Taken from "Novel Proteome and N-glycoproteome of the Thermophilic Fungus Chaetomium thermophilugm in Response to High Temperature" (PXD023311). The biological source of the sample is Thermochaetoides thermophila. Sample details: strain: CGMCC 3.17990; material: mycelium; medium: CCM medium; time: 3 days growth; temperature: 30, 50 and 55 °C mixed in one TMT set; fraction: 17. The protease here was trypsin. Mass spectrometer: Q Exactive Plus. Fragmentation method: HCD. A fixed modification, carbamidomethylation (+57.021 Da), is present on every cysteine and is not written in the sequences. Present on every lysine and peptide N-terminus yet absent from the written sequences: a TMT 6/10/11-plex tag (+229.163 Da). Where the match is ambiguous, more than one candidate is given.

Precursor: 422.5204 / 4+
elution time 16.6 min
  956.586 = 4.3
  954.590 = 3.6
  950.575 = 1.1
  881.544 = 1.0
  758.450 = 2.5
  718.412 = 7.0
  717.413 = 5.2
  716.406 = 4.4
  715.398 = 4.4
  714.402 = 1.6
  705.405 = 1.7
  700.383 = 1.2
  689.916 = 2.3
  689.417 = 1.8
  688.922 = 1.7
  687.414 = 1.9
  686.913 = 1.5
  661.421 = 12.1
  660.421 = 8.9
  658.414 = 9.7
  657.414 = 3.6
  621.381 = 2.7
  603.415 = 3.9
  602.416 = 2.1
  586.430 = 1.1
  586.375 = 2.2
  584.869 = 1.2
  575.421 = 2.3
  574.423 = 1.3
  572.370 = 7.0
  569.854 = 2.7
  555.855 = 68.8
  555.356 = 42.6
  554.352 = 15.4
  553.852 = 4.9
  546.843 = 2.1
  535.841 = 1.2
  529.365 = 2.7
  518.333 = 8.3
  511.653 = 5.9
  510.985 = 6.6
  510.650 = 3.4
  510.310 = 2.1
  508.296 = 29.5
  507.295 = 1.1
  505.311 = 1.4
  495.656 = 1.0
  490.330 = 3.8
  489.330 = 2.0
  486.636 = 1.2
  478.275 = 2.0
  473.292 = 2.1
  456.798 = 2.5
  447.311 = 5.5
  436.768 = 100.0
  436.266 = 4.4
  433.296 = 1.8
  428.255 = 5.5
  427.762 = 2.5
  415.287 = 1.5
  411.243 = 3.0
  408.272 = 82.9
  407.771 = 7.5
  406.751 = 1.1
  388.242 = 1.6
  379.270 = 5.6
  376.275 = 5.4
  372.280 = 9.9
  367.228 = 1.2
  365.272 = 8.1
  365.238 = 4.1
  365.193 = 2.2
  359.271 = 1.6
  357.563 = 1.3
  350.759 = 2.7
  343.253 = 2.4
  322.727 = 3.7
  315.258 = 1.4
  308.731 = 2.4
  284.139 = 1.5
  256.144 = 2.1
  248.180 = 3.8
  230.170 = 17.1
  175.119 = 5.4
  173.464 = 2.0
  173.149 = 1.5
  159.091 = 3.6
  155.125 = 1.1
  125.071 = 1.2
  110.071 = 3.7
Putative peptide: IKDPWGKR
How sure: 0.90
Could also be: none found
PTMs: only the fixed ones | Elemental formula: C70[13C]12H134N17[15N]3O17 | Error: -1.5 ppm | Share of listed intensity explained: 37% | Bonds covered: 5 of 7 | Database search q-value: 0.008 | Protein's organism: Chaetomium thermophilum | Precursor neutral mass: 1686.052 Da | Residues whose order the peaks leave open: W5-K7
Labelled peaks:
- y(5) 2+, 436.768
- b(3) 2+, 408.272
- cleaved tag, 230.170
- y(3)-NH3, 572.370
- y(5)-NH3 2+, 428.255
- y(1), 175.119
- immonium W, 159.091
- b(2) 2+, 350.759
- b(4) 2+, 456.798
- y(4)-NH3, 758.450
- b(1), 343.253
- y(4) 2+, 388.242
- a(1), 315.258